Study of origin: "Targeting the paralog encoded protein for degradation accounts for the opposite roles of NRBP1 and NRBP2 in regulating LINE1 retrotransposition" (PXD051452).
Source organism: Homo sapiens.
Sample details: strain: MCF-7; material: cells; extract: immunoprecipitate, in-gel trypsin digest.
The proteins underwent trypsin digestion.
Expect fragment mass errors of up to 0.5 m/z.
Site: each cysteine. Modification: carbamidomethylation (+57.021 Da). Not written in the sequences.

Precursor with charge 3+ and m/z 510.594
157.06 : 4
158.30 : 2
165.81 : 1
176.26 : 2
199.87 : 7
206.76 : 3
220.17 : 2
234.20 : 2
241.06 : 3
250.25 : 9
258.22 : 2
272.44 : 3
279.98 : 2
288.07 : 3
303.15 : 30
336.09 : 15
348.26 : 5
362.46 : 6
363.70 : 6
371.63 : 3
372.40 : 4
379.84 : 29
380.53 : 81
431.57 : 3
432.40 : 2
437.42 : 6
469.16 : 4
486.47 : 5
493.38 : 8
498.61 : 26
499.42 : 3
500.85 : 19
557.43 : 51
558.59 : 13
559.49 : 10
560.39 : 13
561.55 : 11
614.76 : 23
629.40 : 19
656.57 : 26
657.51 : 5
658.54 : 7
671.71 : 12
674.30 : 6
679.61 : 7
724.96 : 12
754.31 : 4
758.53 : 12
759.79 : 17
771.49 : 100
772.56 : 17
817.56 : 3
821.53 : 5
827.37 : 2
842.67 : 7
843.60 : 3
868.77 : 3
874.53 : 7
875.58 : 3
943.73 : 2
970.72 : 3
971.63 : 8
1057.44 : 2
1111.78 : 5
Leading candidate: REEAAVDAQ(deam)QQKR
Confidence: 0.45
Other contenders: REEAAVDAQQQ(deam)KR (prob. 0.40); REEAAVDAQQ(deam)QKR (prob. 0.10)
Positional isomers that this scan does not fully resolve.
Protein match: Plectin (PLEC, Q15149); Position in protein: 1541-1553; Taxon: Homo sapiens; Measured neutral mass: 1528.760 Da
Fragment matches (top candidate): y6^2 at 380.53, b5 at 557.43, y4 at 559.49, b11^2 at 614.76, b6 at 656.57, b6 iso1 at 657.51, b7 at 771.49, b7 iso1 at 772.56, b8 at 842.67, b8 iso1 at 843.60, y7 at 874.53, y7 iso1 at 875.58, b9 at 971.63